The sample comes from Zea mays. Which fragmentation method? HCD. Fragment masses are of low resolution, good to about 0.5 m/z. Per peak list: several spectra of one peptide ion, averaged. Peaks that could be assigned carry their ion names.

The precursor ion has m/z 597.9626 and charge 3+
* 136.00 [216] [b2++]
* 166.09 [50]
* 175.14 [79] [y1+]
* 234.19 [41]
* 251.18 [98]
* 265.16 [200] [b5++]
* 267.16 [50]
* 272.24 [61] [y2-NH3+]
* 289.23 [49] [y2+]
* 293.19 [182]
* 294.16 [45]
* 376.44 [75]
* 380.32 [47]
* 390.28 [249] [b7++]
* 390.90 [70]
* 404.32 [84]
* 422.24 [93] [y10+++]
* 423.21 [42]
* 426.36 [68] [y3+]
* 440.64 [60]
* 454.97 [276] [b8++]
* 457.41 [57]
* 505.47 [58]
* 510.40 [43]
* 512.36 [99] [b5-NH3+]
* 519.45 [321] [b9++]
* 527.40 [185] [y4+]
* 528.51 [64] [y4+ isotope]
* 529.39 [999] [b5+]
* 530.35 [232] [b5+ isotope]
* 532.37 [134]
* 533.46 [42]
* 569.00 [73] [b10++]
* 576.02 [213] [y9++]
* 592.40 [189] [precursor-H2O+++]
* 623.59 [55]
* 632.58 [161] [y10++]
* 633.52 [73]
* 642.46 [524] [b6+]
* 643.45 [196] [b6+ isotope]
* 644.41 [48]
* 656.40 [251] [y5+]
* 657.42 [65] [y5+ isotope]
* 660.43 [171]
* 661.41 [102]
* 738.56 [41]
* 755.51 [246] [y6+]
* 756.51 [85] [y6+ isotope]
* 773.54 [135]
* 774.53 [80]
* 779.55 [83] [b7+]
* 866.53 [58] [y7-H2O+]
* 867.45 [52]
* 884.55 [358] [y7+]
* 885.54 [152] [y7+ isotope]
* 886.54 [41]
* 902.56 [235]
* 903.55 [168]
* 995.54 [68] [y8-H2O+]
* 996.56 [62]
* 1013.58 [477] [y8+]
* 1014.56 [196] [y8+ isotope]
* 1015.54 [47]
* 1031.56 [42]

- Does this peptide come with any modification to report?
  No, none to report.

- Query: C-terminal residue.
  R = arginine.

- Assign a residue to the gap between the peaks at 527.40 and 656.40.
  The difference is 129.00, which corresponds to glutamate (E), residue mass 129.04.

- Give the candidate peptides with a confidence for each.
  RLSGDIHEEVETHNR
Assignment confidence: almost certain

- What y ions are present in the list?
  y1, y2, y3, y4, y5, y6, y7, y8, y9 and y10.

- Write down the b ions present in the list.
  b2, b5, b6, b7, b8, b9 and b10.

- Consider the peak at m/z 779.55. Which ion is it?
  m/z 779.55 is assigned as b7+, that is, the first 7 residues (RLSGDIH), charge 1+.

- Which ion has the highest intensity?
  m/z 529.39 is identified as b5+, representing the first 5 residues (RLSGD), charge 1+.